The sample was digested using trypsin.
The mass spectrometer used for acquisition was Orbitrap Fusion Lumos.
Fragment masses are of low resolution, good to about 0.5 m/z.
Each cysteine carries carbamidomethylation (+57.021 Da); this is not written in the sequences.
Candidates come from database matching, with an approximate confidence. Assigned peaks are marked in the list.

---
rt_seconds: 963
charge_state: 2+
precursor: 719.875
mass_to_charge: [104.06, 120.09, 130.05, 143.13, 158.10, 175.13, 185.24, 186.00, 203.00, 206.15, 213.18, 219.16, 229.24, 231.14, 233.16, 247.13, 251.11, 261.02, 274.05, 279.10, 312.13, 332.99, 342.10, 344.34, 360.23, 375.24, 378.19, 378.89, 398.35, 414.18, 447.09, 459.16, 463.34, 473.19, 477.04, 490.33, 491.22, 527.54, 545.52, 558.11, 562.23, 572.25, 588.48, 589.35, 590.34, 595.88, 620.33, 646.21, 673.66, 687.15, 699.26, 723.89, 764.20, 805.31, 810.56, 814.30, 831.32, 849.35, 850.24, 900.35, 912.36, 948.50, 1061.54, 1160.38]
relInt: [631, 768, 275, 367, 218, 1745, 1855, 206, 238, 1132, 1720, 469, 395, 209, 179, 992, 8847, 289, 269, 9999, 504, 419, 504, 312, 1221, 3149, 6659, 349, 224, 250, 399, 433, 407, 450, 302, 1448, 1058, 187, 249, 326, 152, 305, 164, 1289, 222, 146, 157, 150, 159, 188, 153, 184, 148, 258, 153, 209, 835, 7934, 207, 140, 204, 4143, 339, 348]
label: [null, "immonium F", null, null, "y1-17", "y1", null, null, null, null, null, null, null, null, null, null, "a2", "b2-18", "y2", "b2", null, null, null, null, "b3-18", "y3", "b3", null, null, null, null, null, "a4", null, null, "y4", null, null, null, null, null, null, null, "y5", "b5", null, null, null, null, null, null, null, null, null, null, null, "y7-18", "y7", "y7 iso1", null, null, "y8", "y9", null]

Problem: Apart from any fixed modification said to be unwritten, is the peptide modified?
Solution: None.

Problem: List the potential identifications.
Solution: MFVLVEMVDTVR
How sure: 0.99
Lower-ranked matches: none in contention

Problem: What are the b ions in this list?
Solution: b2, b3 and b5.

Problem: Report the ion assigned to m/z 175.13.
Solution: The signal at m/z 175.13 corresponds to y1, namely the last residue (R), charge 1+.

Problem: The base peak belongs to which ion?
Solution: The ion b2 gives the peak at m/z 279.10; it corresponds to the first 2 residues (MF), charge 1+.

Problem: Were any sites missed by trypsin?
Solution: No.